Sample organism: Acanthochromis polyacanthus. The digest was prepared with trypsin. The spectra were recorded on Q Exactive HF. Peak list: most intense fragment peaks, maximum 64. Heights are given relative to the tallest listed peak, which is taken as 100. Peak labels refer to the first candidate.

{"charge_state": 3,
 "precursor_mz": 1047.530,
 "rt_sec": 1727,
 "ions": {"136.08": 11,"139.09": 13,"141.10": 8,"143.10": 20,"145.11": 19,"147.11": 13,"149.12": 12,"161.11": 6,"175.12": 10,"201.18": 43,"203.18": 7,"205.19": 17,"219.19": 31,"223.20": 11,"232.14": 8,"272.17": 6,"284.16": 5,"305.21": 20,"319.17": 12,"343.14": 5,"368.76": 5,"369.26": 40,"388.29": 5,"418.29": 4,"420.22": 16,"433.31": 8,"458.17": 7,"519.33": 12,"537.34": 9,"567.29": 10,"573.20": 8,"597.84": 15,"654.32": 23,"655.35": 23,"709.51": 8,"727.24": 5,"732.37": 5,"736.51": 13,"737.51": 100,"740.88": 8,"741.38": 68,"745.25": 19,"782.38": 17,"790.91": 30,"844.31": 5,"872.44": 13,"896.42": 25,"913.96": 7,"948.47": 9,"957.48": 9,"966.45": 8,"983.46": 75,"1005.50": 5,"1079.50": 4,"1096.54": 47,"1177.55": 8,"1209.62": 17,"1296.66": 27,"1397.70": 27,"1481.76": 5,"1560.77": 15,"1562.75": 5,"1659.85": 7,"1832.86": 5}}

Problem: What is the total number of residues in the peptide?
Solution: The peptide has 23 residues.

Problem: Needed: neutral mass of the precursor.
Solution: 3139.568 Da = 3 × (m/z − 1.00728).

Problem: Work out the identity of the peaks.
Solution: 175.12 y1+; 232.14 y2+; 319.17 y3+; 420.22 y4+; 567.29 y5+; 654.32 y6+; 782.38 y7+; 896.42 y8+; 983.46 y9+; 1096.54 y10+; 1209.62 y11+; 1296.66 y12+; 1397.70 y13+; 1560.77 y14+; 737.51 b1+; 369.26 b1++; 597.84 b5++; 655.35 b6++; 1481.76 b8+; 741.38 b8++; 790.91 b9++; 872.44 b10++; 732.37 b8-H2O++; 913.96 b11-H2O++; 957.48 b12-H2O++; 709.51 a1+; 343.14 int PMN; 458.17 int PMND; 573.20 int PMNDD; 136.08 Imm-Y; 305.21 tag ion

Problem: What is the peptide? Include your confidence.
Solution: [+304.2054]-K[+304.2054]PMNDDGDVYTSLLSNQSFTSGR, probability 99%

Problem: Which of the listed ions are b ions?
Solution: b1, b5, b6, b8, b9 and b10.

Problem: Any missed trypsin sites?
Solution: Zero missed sites.

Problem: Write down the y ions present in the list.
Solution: y1, y2, y3, y4, y5, y6, y7, y8, y9, y10, y11, y12, y13 and y14.